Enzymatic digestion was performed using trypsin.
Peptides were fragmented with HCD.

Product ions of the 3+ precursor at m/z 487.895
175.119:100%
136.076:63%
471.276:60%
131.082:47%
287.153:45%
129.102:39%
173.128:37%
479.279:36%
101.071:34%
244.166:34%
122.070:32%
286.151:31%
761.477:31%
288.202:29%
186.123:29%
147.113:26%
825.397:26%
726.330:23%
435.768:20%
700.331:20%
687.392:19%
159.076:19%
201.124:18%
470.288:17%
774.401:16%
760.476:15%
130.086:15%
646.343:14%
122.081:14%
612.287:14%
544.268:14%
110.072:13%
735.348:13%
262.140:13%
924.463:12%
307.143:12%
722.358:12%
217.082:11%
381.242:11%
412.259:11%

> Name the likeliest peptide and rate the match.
{"SASEYVVNHNEGR": 0.99}

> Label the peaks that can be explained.
y1 175.119
y5 612.287
y6 726.330
y7 825.397
y8 924.463
y9^2 544.268
b2 159.076
a2 131.082
H immonium 110.072
Y immonium 136.076

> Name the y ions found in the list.
y1, y5, y6, y7, y8 and y9.